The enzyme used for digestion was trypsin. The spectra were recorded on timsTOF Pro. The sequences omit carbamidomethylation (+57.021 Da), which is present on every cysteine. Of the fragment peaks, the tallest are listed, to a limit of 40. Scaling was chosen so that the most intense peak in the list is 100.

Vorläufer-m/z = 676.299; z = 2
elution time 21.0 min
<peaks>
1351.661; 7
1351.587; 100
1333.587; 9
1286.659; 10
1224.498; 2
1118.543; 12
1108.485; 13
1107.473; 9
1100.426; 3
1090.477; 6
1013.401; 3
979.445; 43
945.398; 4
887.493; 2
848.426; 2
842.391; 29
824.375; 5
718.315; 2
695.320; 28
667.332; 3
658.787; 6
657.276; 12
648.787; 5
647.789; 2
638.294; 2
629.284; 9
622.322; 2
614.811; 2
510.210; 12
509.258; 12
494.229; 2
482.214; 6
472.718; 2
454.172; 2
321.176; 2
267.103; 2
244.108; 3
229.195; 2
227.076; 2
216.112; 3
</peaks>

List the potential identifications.
1. GWEHFGETSSSK (0.99)

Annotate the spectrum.
321.176: y3, 509.258: y5, 638.294: y6, 695.320: y7, 842.391: y8, 979.445: y9, 1108.485: y10, 647.789: y11++, 244.108: b2, 510.210: b4, 657.276: b5, 824.375: y8-H2O, 1090.477: y10-H2O, 1013.401: b9-H2O, 216.112: a2, 482.214: a4, 629.284: a5, 1351.587: parent

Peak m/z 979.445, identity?
Assignment for m/z 979.445: y9, i.e. the last 9 residues (HFGETSSSK), charge 1+.

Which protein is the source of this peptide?
Uncharacterized protein (GSONMT00070448001, A0A060WAQ6, Oncorhynchus mykiss), residues 468 to 479; the same sequence is also encoded elsewhere (other genes: 3).